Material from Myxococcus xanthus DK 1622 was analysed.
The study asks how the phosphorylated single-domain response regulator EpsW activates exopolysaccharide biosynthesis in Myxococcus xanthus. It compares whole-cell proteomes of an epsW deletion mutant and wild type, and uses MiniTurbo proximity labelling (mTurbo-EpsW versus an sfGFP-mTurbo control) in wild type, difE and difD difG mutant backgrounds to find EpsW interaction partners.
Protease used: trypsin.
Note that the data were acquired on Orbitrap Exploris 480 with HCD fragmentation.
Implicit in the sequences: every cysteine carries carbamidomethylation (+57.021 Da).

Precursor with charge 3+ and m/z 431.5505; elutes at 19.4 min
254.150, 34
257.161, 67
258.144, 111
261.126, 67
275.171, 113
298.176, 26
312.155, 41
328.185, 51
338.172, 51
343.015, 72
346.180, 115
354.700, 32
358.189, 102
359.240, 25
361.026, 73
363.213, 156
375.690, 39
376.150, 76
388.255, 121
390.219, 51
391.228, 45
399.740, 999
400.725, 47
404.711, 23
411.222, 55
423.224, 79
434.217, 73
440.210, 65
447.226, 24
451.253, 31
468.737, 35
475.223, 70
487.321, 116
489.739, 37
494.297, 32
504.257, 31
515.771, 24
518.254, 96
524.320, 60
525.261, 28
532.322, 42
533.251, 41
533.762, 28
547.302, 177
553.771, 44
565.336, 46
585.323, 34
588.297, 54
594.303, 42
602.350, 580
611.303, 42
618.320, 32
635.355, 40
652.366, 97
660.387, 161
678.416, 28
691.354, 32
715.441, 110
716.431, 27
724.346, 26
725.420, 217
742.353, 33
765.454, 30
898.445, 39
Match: AGVEGAHFTVHAP (0.75)
Marked peaks: y7^2 = 404.711, y9^2 = 468.737, b11^2 = 553.771, y12^2 = 611.303